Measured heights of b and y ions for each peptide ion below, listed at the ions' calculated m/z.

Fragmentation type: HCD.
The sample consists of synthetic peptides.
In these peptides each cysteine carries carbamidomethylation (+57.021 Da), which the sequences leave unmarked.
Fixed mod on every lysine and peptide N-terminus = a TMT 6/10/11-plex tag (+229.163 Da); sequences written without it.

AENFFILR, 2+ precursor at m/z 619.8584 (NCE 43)
175.119 100 y1
288.203 12 y2
301.207 20 b1
401.287 7 y3
430.250 24 b2
544.293 84 b3
548.355 8 y4
691.361 98 b4
695.424 6 y5
809.467 16 y6
838.430 60 b5
938.509 8 y7
951.514 13 b6

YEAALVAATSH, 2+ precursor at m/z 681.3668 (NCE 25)
156.077 100 y1
243.109 56 y2
344.156 34 y3
415.194 42 y4
486.231 21 y5
777.434 31 b5
876.503 35 b6
947.540 29 b7
1018.577 44 b8
1119.625 32 b9
1206.657 18 b10

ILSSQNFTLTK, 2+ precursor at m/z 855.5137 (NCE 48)
343.254 100 b1
376.276 53 y1
456.338 43 b2
477.323 26 y2
543.370 29 b3
590.407 12 y3
630.402 11 b4
691.455 7 y4
758.461 12 b5
838.524 4 y5
872.504 17 b6
952.567 2 y6
1019.572 4 b7
1120.620 2 b8

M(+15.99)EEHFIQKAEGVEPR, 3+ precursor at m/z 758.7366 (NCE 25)
272.172 7 y2
759.413 100 b8^2+
859.453 1 b10^2+
1002.019 9 b13^2+

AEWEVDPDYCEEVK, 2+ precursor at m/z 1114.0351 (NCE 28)
301.207 8 b1
376.276 20 y1
430.250 19 b2
475.344 10 y2
604.387 7 y3
616.329 8 b3
733.429 3 y4
745.372 21 b4
844.440 18 b5
893.460 5 y5
959.467 100 b6
1056.520 22 b7
1171.547 18 y7
1268.603 80 y8
1334.610 2 b9
1383.630 14 y9
1482.698 6 y10
1494.641 1 b10
1611.741 2 y11
1623.683 2 b11
1752.726 2 b12
1797.820 1 y12

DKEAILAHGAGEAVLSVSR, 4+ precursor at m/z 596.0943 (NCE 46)
175.119 19 y1
262.151 5 y2
345.197 7 b1
351.731 1 b2^2+
361.219 3 y3
416.252 34 b3^2+
446.271 8 b8^3+
448.251 14 y4
451.771 84 b4^2+
465.278 17 b9^3+
488.957 3 b10^3+
507.965 6 b11^3+
508.313 100 b5^2+
550.979 5 b12^3+
561.336 19 y5
564.855 86 b6^2+
574.658 2 b13^3+
600.374 66 b7^2+
660.404 10 y6
668.903 2 b8^2+
674.386 2 b16^3+
697.414 3 b9^2+
731.441 12 y7
732.932 1 b10^2+
825.964 1 b12^2+
831.498 3 b3
860.484 4 y8
861.483 3 b13^2+
902.535 7 b4
917.505 9 y9
988.542 5 y10
1015.619 4 b5
1045.564 11 y11
1199.740 2 b7

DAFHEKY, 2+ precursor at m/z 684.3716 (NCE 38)
345.197 100 b1
416.234 69 b2
539.339 83 y2
563.303 81 b3
593.835 51 b6^2+
668.382 85 y3
700.362 56 b4
805.441 78 y4
829.404 70 b5
952.509 31 y5
1023.546 59 y6

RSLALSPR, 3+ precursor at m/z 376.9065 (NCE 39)
136.589 3 y2^2+
175.119 93 y1
180.106 2 y3^2+
193.639 58 b1^2+
237.155 29 b2^2+
272.172 58 y2
293.697 16 b3^2+
329.216 54 b4^2+
359.204 100 y3
385.758 55 b5^2+
429.274 72 b6^2+
472.288 96 y4
543.325 70 y5
586.387 9 b3
656.409 18 y6
657.424 26 b4
743.441 17 y7
770.509 6 b5
857.541 2 b6

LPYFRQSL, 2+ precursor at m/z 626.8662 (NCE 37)
132.102 6 y1
219.134 8 y2
343.254 100 b1
347.193 3 y3
440.307 3 b2
453.774 22 b5^2+
455.743 2 y7^2+
503.294 3 y4
517.803 4 b6^2+
561.319 5 b7^2+
603.370 28 b3
650.362 4 y5
750.439 10 b4
813.425 4 y6
910.478 62 y7

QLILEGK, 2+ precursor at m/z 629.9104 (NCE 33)
358.229 100 b1
376.276 17 y1
433.297 74 y2
471.313 79 b2
562.340 49 y3
584.397 75 b3
675.424 79 y4
697.481 30 b4
788.508 44 y5
826.524 33 b5
883.545 4 b6
901.592 43 y6

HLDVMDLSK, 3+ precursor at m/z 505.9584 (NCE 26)
232.158 1 y2^2+
288.700 4 y3^2+
298.174 36 b3^2+
347.708 46 b4^2+
367.229 5 b1
376.276 30 y1
411.733 2 y5^2+
413.228 6 b5^2+
463.308 100 y2
470.742 85 b6^2+
480.313 5 b2
527.284 3 b7^2+
570.800 3 b8^2+
576.392 29 y3
595.340 33 b3
691.419 44 y4
694.409 34 b4
822.459 9 y5
825.449 7 b5
940.476 24 b6

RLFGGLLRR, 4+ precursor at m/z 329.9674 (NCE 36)
175.119 100 y1
193.639 23 b1^2+
222.656 5 y3^2+
250.181 4 b2^2+
279.198 4 y4^2+
307.708 10 y5^2+
323.716 6 b3^2+
331.220 5 y2
336.219 48 y6^2+
352.226 18 b4^2+
380.737 48 b5^2+
386.271 6 b1
409.753 36 y7^2+
437.279 8 b6^2+
444.304 4 y3
466.295 16 y8^2+
493.821 1 b7^2+
671.431 7 y6
703.445 5 b4
760.467 19 b5
873.551 2 b6

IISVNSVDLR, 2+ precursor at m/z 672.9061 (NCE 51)
175.119 83 y1
288.203 100 y2
343.254 50 b1
403.230 2 y3
456.338 25 b2
543.370 31 b3
589.330 1 y5
642.439 8 b4
756.482 9 b5
843.514 2 b6